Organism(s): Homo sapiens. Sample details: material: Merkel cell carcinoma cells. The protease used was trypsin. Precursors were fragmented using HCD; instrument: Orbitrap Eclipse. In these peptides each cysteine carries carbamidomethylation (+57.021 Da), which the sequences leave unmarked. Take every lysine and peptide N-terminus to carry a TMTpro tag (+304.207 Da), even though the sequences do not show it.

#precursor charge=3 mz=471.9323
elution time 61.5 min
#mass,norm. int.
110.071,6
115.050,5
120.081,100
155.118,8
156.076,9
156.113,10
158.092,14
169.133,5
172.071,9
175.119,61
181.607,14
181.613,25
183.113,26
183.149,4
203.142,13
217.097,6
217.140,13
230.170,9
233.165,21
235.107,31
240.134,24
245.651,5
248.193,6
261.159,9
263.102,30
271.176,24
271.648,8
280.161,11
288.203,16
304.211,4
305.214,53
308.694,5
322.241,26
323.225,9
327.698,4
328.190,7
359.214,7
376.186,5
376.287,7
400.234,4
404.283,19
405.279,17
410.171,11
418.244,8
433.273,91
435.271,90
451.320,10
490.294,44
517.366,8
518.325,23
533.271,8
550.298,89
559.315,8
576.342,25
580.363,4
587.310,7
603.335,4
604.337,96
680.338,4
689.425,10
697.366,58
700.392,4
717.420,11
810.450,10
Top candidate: QGNLFDFLR
Posterior probability: 99%
Modifications: only the fixed ones
Molecular formula: C59[13C]7H101N15[15N]2O17
Monoisotopic mass: 1412.7737 Da
Share of listed intensity explained: 73%
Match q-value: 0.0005
Protein: 5'-nucleotidase domain-containing protein 2 (NT5DC2, Q9H857)
Position in protein: 336-344
Stretches of unproven order: none
Matched peaks: y1 at 175.119, y2 at 288.203, y3 at 435.271, y4 at 550.298, y5 at 697.366, y6 at 810.450, b1 at 433.273, b2 at 490.294, b3 at 604.337, b4 at 717.420, y1-NH3 at 158.092, y2-NH3 at 271.176, y3-NH3 at 418.244, y4-NH3 at 533.271, y5-NH3 at 680.338, b3-NH3 at 587.310, b4-NH3 at 700.392, a1 at 405.279, a3 at 576.342, a4 at 689.425, int(GN) at 172.071, int(LF-CO) at 233.165, int(FD-CO) at 235.107, int(LF) at 261.159, int(FD) at 263.102, int(LFD) at 376.186, int(FDF) at 410.171, Imm-F at 120.081, cleaved tag at 305.214